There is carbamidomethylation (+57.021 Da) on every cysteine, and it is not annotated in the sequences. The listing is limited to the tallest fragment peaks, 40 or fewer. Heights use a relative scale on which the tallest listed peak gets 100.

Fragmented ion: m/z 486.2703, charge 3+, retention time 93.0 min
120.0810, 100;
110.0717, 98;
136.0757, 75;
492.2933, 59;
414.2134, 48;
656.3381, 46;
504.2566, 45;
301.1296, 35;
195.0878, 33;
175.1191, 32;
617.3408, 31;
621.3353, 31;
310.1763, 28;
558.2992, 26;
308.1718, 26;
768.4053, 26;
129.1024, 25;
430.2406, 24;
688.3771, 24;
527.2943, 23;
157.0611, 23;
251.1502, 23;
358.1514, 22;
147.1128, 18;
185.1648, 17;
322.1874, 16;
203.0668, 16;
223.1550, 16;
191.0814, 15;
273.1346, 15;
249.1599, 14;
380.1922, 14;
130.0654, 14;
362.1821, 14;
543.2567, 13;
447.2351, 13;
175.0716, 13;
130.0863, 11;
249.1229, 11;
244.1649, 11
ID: LYHLEIALGHYK
Confidence: confident
Modifications: none
Calculated mass: 1455.7874 Da
Share of listed intensity explained: 62%
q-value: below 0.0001
Observed mass: 1455.789 Da
Peaks accounted for: y1+ +K 147.1128; y2+ +Y 310.1763; y3+ +H 447.2351; y4+ +G 504.2566; y5+ +L 617.3408; y6+ +A 688.3771; b3+ +LYH 414.2134; b4+ +L 527.2943; b5+ +E 656.3381; y1-H2O+ 129.1024; y1-NH3+ 130.0863; a2+ 249.1599; int. GH 195.0878; int. HL-CO 223.1550; int. HL 251.1502; int. YH-CO 273.1346; int. YH 301.1296; int. LGH 308.1718; int. GHY 358.1514; int. HLE-H2O 362.1821; int. HLE 380.1922; int. YHLE 543.2567; H immonium 110.0717; Y immonium 136.0757

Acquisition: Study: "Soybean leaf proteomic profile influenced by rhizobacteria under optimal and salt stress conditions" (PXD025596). The origin of the sample is Glycine max. Digestion was done with trypsin. Measurements were performed with Q Exactive HF as the instrument.